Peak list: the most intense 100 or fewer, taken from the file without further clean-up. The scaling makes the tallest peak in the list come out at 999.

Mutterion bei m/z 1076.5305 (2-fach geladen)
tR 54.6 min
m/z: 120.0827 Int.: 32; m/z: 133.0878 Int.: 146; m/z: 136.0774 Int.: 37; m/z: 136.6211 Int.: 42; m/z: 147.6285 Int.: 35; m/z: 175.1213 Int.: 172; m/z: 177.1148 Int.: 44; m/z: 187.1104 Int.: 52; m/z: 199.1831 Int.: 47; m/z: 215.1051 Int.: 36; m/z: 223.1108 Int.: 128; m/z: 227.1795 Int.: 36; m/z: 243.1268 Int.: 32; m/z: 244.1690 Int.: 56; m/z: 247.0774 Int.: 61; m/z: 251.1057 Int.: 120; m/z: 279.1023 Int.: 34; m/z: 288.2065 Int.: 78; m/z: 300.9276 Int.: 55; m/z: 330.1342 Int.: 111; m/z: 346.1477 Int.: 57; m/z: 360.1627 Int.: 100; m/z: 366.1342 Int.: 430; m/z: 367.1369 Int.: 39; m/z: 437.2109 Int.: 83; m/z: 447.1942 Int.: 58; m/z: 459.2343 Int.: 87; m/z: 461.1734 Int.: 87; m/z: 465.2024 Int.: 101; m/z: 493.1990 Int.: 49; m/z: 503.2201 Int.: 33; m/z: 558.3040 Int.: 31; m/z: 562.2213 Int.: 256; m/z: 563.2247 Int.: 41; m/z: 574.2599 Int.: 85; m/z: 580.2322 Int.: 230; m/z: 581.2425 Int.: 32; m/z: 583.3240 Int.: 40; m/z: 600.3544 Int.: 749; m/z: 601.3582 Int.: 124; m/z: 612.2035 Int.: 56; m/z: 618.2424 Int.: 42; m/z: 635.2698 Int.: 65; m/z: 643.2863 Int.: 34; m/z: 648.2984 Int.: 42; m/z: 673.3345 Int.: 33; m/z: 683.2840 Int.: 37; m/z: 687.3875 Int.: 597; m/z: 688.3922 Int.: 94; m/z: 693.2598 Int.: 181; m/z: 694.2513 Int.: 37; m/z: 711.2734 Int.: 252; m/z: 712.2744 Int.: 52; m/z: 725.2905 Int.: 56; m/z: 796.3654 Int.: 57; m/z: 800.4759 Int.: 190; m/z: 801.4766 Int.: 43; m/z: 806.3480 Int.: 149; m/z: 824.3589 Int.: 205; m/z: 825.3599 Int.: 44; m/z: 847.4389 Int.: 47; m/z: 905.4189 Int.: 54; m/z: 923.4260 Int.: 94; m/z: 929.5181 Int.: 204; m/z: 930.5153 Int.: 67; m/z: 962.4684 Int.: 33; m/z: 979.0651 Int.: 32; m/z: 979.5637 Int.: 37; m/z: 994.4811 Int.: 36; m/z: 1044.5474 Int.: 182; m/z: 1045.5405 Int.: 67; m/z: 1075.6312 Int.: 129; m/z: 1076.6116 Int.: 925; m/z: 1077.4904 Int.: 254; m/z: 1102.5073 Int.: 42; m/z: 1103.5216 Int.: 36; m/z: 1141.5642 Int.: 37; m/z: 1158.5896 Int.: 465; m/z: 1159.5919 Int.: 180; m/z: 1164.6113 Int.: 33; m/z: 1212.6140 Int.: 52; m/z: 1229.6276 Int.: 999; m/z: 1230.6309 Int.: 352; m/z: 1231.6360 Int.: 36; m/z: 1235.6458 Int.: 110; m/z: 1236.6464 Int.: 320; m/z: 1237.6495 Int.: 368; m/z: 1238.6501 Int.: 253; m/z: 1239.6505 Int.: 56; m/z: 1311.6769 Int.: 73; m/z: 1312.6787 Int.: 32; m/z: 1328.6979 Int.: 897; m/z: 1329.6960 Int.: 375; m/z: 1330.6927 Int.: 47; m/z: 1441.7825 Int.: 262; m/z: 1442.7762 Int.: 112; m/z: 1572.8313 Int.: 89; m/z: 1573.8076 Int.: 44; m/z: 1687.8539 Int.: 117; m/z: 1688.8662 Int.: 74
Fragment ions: 175.12: y1 +R; 288.21: y2 +I; 600.35: y5 +PSQ; 687.39: y6 +S; 800.48: y7 +L; 929.52: y8 +E; 1044.55: y9 +D; 1158.59: y10 +N; 1229.63: y11 +A; 1328.70: y12 +V; 1441.78: y13 +I; 1572.83: y14 +M; 1687.85: y15 +D; 251.11: b2 +SY; 366.13: b3 +D; 465.20: b4 +V; 580.23: b5 +D; 711.27: b6 +M; 824.36: b7 +I; 923.43: b8 +V; 583.32: y5-NH3; 1141.56: y10-NH3; 1311.68: y12-NH3; 447.19: b4-H2O; 562.22: b5-H2O; 693.26: b6-H2O; 806.35: b7-H2O; 905.42: b8-H2O; 223.11: a2; 437.21: a4; 683.28: a6; 796.37: a7; 187.11: DV-CO internal; 215.11: DV internal; 247.08: DM internal; 279.10: YD internal; 330.13: DVD internal; 346.15: VDM internal; 360.16: DMI internal; 459.23: VDMI internal; 461.17: DVDM internal; 493.20: YDVD internal; 136.08: Imm-Y; 367.14: b3 iso1; 563.22: b5-H2O iso1; 601.36: y5 iso1; 688.39: y6 iso1; 712.27: b6 iso1; 801.48: y7 iso1; 825.36: b7 iso1; 930.52: y8 iso1; 1159.59: y10 iso1; 1230.63: y11 iso1; 1231.64: y11 iso2; 1312.68: y12-NH3 iso1; 1329.70: y12 iso1; 1330.69: y12 iso2; 1442.78: y13 iso1; 1688.87: y15 iso1
Match: SYDVDMIVANDELSPSQIR (almost certain)
PTMs: none
Formula: C91H146N24O34S
Calculated mass: 2151.0154 Da
Precursor error: +14.4 ppm
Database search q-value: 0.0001
Protein match: GTPase HflX (hflX, A0A9Q3XSJ8)
Location: 75-93
Taxon: Leuconostoc gasicomitatum

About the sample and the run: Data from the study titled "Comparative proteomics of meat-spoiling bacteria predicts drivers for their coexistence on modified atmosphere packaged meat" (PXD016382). Experimental condition: material: bacterial cells; medium: meat simulation medium; time: exponential growth phase. Cleavage enzyme: trypsin. Peptides were fragmented with HCD and the spectra were recorded on Q Exactive HF-X.